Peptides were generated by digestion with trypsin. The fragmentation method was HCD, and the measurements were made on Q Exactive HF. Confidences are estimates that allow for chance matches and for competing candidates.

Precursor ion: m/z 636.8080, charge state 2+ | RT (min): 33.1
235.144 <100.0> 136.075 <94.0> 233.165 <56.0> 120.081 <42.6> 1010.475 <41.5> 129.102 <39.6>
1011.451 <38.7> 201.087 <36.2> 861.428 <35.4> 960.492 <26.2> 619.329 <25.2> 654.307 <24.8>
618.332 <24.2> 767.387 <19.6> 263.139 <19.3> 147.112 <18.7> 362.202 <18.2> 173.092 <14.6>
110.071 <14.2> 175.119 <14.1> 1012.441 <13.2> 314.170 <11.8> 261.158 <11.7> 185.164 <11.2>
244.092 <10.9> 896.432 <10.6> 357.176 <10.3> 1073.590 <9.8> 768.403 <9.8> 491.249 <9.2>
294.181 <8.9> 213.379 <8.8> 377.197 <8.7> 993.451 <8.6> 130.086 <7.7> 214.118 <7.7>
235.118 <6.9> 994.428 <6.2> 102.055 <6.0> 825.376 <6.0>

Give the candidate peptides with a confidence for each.
YVNELYESQK
Confidence: 0.99

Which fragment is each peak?
235.144 a2, 136.075 immonium Y, 1010.475 y8, 129.102 y1-H2O, 654.307 y5, 767.387 y6, 263.139 b2, 147.112 y1, 362.202 y3, 244.092 NE internal, 896.432 y7, 357.176 NEL internal, 993.451 y8-NH3, 130.086 y1-NH3, 214.118 VN internal, 102.055 immonium E

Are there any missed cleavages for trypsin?
The peptide contains none.

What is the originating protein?
Uncharacterized hydrophobic domain-containing protein (SAMN05192540_0441, A0A1H4JMV7, Maribacter dokdonensis), residues 373 to 382.

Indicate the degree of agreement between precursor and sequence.
Since the calculated m/z is 636.8090, the error works out to -1.5 ppm.

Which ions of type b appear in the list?
b2.